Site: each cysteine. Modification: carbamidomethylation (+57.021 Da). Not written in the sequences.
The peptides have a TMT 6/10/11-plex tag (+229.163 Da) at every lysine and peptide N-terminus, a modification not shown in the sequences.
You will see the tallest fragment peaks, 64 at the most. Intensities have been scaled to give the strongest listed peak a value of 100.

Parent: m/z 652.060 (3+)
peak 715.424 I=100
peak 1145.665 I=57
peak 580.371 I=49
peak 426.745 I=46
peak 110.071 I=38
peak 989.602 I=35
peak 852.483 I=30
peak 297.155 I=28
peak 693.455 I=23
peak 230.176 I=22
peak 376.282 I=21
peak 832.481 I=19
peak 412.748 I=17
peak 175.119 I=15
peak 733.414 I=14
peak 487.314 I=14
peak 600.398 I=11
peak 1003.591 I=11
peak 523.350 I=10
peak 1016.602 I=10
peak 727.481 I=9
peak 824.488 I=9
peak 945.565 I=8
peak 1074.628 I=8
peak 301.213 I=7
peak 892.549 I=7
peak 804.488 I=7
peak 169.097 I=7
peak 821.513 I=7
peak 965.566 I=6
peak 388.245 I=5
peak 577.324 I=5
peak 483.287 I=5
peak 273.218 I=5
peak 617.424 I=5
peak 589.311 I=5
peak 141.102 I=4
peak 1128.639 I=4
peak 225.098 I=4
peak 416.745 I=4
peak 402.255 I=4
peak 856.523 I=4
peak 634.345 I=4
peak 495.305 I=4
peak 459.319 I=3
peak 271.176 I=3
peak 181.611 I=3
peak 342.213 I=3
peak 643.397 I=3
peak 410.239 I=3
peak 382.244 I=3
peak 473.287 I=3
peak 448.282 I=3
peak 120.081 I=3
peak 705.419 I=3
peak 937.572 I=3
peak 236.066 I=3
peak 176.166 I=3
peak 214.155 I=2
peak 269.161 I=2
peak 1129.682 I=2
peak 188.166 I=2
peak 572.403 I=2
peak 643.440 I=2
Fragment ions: 376.282 y1 +K, 523.350 y2 +F, 580.371 y3 +G, 693.455 y4 +I, 821.513 y5 +Q, 892.549 y6 +A, 989.602 y7 +P, 495.305 y7 2+, 388.245 b2 +GT, 487.314 b3 +V, 600.398 b4 +I, 715.424 b5 +D, 852.483 b6 +H, 426.745 b6 2+, 965.566 b7 +I, 483.287 b7 2+, 804.488 y5-NH3, 459.319 a3, 572.403 a4, 824.488 a6, 937.572 a7, 141.102 PA-CO internal, 169.097 PA internal, 297.155 PAQ internal, 410.239 IPAQ internal, 110.071 H immonium, 120.081 F immonium
Possible peptides:
* GTVIDHIPAQIGFK: 99%
Molecular formula: C85[13C]8H150N20[15N]2O23
Matched intensity: 63%
Bond coverage: 12 of 13
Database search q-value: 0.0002
Protein: Aspartate carbamoyltransferase regulatory chain (pyrI, P0A7F5)
Residues: 15-28

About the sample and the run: The biological material was derived from Escherichia coli. Sample conditions: strain: DH5-alpha; material: cell lysate digest; medium: LB broth. Digested with trypsin. These are HCD spectra acquired on Orbitrap Fusion.